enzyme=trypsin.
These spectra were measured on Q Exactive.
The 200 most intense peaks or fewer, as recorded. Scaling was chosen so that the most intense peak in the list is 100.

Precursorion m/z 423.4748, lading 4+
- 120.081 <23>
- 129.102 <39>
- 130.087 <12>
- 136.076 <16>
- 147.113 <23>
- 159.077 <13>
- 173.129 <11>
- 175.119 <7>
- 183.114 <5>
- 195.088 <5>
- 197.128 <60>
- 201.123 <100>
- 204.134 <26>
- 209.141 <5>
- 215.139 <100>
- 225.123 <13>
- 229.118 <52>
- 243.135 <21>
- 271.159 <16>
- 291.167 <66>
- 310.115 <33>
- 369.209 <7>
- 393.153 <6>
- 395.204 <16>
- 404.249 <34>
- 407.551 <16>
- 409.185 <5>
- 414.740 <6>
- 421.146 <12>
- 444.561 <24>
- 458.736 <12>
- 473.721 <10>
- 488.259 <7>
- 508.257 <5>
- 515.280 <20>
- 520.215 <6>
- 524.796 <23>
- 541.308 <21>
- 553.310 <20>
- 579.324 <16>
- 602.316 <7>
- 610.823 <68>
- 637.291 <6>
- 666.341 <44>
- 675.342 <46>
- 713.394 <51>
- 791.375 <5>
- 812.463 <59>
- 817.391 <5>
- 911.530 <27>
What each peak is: [(147.113, "y1 +K"), (204.134, "y2 +G"), (291.167, "y3 +S"), (404.249, "y4 +I"), (541.308, "y5 +H"), (271.159, "y5^2"), (713.394, "y7 +TA"), (812.463, "y8 +V"), (911.530, "y9 +V"), (524.796, "y10^2 +H"), (553.310, "y11^2 +G"), (369.209, "y11^3"), (610.823, "y12^2 +N(deam)"), (407.551, "y12^3"), (675.342, "y13^2 +E"), (488.259, "y14^3 +L"), (229.118, "b2 +VE"), (129.102, "y1-18"), (130.087, "y1-17"), (602.316, "y12-17^2"), (666.341, "y13-18^2"), (201.123, "a2"), (195.088, "internal-GH"), (215.139, "internal-EL-28"), (225.123, "internal-EL-18"), (243.135, "internal-EL"), (310.115, "internal-N(deam)GH"), (395.204, "internal-HISG"), (409.185, "internal-N(deam)GHV")]
Assignment: VELEN(deam)GHVVTAHISGK [high, 98%]
Formula: C73H119N21O25
Monoisotopic mass: 1689.8686 Da
Precursor error: +0.9 ppm
Matched intensity: 78%
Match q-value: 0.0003